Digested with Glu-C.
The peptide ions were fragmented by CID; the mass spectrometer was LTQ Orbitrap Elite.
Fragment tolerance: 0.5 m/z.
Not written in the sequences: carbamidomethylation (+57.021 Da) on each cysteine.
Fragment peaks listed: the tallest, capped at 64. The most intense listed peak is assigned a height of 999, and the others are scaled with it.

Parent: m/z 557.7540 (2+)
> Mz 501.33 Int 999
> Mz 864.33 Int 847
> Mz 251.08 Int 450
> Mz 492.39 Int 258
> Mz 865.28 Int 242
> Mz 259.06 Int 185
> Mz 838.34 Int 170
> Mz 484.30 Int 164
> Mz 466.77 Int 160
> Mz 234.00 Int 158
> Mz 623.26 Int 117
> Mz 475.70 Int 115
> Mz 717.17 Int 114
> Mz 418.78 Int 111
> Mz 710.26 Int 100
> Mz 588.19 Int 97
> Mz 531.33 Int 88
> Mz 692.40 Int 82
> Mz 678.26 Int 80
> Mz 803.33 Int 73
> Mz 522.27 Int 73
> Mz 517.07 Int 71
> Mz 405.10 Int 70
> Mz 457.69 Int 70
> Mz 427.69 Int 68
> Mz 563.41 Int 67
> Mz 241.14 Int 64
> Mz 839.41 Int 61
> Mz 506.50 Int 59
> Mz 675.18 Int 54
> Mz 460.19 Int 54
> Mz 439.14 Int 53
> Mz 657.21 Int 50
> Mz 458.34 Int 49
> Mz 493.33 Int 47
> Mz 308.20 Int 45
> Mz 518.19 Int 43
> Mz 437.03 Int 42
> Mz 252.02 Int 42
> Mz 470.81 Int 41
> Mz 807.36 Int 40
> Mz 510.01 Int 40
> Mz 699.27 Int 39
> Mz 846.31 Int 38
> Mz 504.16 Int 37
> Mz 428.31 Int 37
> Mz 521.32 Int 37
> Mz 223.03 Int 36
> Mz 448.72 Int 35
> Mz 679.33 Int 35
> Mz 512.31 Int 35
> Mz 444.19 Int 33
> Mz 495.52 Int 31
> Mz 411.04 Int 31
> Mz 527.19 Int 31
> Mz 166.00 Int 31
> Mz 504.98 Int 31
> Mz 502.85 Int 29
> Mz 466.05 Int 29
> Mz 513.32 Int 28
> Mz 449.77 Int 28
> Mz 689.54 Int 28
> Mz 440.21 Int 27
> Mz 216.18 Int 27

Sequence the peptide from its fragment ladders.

Precursor m/z 557.7540, charge 2+, neutral mass 1113.493 Da.

y series | from C-terminus | start H2O + H+ (19.018):
y 405.10: +386.08 = an unresolved gap
y 678.26: +273.16 = a gap that may be C(+57.02) + L/I, or S + W (this step gives no order)
y 807.36: +129.10 = E
y 864.33: +56.97 = G
What is left from the last y ion to MH+: 250.17 = a gap that may be H + L/I, or S + Y (this step gives no order)

b ladder from the N-terminus, baseline proton = 1.007:
b2 251.08: +250.07 = a gap that may be H + L/I, or S + Y (this step gives no order)
b3 308.20: +57.12 = G
b 623.26: +315.06 = a gap that may be E + W (this step gives no order)
b 710.26: +87.00 = S
b 838.34: +128.08 = K/Q
Whole peptide (MH+, less water) minus the last b ion: 258.15 = perhaps E + E

Joining the ladders at b 623.26 and y 678.26: 186.01 = a gap that may be W, or A + D, or E + G, or S + V (this step gives no order)

These singly charged ions give only part of the sequence: <gap 250.07>GE<gap 186.01>S(K/Q)<gap 258.15>.

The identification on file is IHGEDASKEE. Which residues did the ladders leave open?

- IH: calculated 250.143, observed 250.07
- DA: calculated 186.064, observed 186.01
- EE: calculated 258.085, observed 258.15
Whole peptide: calculated 1113.494 Da, measured 1113.493.

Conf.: almost certain
Explained peaks: y9++ at 501.33; y8 at 864.33; b2 at 251.08; y9-H2O++ or y4 at 492.39; y8 isotope at 865.28; y2-H2O at 259.06; b8 at 838.34; b9++ at 484.30; b6 at 623.26; b7 at 710.26; b7-H2O at 692.40; y6 at 678.26; y3 at 405.10; b8 isotope at 839.41; b3 at 308.20; y7 at 807.36; y8-H2O at 846.31; a2 at 223.03; y6 isotope at 679.33